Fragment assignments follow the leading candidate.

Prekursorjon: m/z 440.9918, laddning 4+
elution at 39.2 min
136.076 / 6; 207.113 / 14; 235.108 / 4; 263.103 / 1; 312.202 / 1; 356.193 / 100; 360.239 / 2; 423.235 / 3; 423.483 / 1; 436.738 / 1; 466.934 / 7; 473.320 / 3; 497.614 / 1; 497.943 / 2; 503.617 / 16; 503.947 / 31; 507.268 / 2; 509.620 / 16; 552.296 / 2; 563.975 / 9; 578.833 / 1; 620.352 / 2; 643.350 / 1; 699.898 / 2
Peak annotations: 136.076 Imm-Y | 207.113 a2 | 235.108 b2 | 360.239 y3 | 423.235 y14(4+) | 423.483 y14(4+) iso1 | 436.738 p-NH3(4+) | 466.934 y12(3+) | 473.320 y4 | 509.620 y13(3+) | 563.975 y14(3+) | 578.833 y10(2+) | 643.350 y11(2+) | 699.898 y12(2+)
Top candidate: AYQLEHTFQGLLGKR
Match confidence: high
Calculated mass: 1759.9370 Da; Measured neutral mass: 1759.938 Da; Order not shown by the fragments: H6-L11, G13-R15

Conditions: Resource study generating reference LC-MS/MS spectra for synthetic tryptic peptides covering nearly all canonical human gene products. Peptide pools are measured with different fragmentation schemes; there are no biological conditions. The sample: run type: standard. Fragmentation was carried out by HCD. Material: synthetic peptides.